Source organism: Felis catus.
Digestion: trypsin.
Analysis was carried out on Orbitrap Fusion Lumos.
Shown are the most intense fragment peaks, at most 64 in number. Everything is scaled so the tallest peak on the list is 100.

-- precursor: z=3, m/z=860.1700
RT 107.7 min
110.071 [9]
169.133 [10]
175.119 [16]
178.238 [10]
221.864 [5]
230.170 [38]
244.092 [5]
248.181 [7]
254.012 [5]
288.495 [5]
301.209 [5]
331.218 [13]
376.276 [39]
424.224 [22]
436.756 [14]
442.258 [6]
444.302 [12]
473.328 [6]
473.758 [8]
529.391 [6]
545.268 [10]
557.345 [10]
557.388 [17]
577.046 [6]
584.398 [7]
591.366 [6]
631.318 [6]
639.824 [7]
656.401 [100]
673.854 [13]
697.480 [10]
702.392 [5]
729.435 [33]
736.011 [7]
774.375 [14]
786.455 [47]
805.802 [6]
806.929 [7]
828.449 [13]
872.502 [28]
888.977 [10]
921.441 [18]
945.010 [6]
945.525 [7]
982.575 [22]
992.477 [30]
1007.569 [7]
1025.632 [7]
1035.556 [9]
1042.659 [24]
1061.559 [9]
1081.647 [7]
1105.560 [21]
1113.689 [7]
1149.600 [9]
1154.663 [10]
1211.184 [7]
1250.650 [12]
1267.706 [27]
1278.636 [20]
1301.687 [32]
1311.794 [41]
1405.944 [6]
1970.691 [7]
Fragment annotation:
m/z 175.12: y1
m/z 1042.66: y7
m/z 1113.69: y8
m/z 557.35: y8++
m/z 1311.79: y10
m/z 656.40: y10++
m/z 331.22: b1
m/z 444.30: b2
m/z 557.39: b3
m/z 729.44: b5
m/z 786.46: b6
m/z 982.58: b8
m/z 1081.65: b9
m/z 1267.71: b11
m/z 1025.63: y7-NH3
m/z 529.39: a3
m/z 230.17: whole tag
Candidate: (tmt)-TLLGDGPVVADPTAPNVK(tmt)VTR (99%)
Molecular formula: C109[13C]8H198N28[15N]2O34
Precursor mass error: -0.5 ppm
Neutral mass: 2577.488 Da
Residues the ladder does not order: G4-D5, P7-V8, A10-D11, P12-T13, P15-T20
Another precursor seems to contribute: (tmt)-HTPSLTVANEPVLAFTQGSPER (3+, m/z 860.79): y5 545.27, y7 774.38, y8 921.44, y9 992.48, y10 1105.56, y12 1301.69